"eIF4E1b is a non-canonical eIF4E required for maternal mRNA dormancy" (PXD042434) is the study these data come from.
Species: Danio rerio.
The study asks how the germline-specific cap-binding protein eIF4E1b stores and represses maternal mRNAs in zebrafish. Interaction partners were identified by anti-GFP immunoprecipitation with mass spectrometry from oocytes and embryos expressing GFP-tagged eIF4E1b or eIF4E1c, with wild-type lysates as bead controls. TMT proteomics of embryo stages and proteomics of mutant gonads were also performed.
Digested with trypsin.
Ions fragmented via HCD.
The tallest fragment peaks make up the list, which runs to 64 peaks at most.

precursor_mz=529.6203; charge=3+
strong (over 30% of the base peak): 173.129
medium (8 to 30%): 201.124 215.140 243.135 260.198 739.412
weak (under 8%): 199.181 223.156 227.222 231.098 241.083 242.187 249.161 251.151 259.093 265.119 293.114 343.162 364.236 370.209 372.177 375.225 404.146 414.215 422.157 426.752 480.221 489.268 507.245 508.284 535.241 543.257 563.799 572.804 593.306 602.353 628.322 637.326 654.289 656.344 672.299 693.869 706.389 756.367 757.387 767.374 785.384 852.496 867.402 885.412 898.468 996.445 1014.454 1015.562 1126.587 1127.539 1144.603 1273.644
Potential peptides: {"SIIEEYLHINDLK": "almost certain, 99%"}
Modifications: none
Bonds covered: 10 of 12
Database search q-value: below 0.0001
Protein's organism: Danio rerio
Measured neutral mass: 1585.839 Da
Peak identities:
  173.129 a2
  260.198 y2
  201.124 b2
  739.412 y6
  243.135 internal-IE
  215.140 internal-IE-CO
  852.496 y7
  602.353 y5
  480.221 internal-HIND
  372.177 internal-IEE
  489.268 y4
  1144.603 y9
  259.093 internal-EE
  637.326 y10^2
  1015.562 y8
  628.322 y10-H2O^2
  251.151 internal-LH
  1273.644 y10
  693.869 y11^2
  422.157 internal-EEY
  231.098 internal-EE-CO
  535.241 internal-IEEY
  508.284 y8^2
  572.804 y9^2
  563.799 y9-H2O^2
  343.162 internal-IND
  370.209 y6^2
  265.119 internal-EY-CO
  543.257 internal-EYLH
  242.187 y2-H2O
  223.156 internal-LH-CO
  404.146 internal-EEY-H2O
  293.114 internal-EY
  426.752 y7^2
  241.083 internal-EE-H2O
  414.215 internal-YLH
  1126.587 y9-H2O
  375.225 y3
  364.236 internal-LHI